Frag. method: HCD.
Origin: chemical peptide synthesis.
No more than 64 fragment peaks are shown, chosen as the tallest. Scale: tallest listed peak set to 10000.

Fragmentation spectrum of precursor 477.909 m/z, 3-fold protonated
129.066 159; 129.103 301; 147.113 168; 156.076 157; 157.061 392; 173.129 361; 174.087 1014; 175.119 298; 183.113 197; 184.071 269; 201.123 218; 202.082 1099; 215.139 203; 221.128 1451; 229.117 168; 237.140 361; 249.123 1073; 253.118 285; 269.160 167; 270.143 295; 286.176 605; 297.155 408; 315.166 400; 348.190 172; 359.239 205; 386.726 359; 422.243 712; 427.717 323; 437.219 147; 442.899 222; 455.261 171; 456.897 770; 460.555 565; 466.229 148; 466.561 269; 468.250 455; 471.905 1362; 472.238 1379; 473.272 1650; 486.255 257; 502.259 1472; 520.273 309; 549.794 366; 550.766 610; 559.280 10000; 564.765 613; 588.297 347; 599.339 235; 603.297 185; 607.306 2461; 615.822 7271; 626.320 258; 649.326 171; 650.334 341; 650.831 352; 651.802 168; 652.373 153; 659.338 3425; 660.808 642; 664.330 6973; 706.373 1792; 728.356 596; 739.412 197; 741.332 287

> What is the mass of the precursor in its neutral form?
1430.705 Da, found by subtracting 1.00728 from the m/z and multiplying the difference by 3.

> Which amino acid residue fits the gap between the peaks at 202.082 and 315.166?
That is a gap of 113.084, so it matches leucine or isoleucine (L/I) (residue mass 113.084).

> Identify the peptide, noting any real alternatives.
NSINC(cam)ARQEAIR
Confidence in the match: 0.99

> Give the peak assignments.
559.280 [y9^2+], 615.822 [y10^2+], 659.338 [y11^2+], 607.306 [y10-17^2+], 502.259 [y8^2+], 472.238 [parent-17^3+], 471.905 [parent-18^3+], 202.082 [b2], 174.087 [a2], 422.243 [y7^2+], 550.766 [y9-17^2+], 297.155 [b3-18], 315.166 [b3], 173.129 [SI-28 internal], 386.726 [y6^2+], 650.831 [y11-17^2+], 650.334 [y11-18^2+], 175.119 [y1], 184.071 [b2-18], 201.123 [SI internal], 359.239 [y3], 183.113 [SI-18 internal]

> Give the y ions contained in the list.
y1, y3, y6, y7, y8, y9, y10 and y11.

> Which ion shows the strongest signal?
The annotation at m/z 559.280 is y9^2+, which stands for the last 9 residues (NCARQEAIR), charge 2+.